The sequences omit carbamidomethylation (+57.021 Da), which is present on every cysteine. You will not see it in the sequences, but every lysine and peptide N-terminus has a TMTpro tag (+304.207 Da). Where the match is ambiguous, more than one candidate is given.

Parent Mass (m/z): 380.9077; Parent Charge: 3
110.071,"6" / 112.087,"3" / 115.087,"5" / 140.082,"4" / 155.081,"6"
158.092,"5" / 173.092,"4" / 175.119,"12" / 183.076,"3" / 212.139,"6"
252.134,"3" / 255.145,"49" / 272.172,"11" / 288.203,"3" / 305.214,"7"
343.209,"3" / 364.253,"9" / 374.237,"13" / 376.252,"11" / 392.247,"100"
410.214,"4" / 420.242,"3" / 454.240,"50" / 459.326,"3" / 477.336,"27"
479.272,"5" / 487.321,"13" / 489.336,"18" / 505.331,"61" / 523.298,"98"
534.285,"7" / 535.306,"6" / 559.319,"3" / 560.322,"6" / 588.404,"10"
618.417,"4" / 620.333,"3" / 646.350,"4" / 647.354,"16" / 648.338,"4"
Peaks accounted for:
imm(R-NH3): 112.087
internal T(-h2o)A: 155.081
y1-NH3: 158.092
y1: 175.119
internal PT(-h2o)A: 252.134
y2-NH3: 255.145
y2: 272.172
intact tag: 305.214
y3: 343.209
a1: 364.253
b1: 392.247
a2: 477.336
b2-H2O: 487.321
b2: 505.331
y5: 523.298
b3: 618.417
Best candidate: SILPT(-h2o)APR
Match probability: 0.90
Error: +2.2 ppm
Share of listed intensity explained: 68%
Neutral mass: 1139.701 Da
Order not shown by the fragments: P4-T5

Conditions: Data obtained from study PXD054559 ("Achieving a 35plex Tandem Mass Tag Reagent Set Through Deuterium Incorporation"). Sample from Homo sapiens. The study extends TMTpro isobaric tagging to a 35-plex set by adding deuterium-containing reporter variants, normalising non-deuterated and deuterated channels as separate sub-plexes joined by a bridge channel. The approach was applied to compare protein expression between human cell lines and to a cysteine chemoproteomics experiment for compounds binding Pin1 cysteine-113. Recorded for this sample: material: cells. Proteins were cut into peptides with trypsin. Tandem mass spectra were obtained by HCD.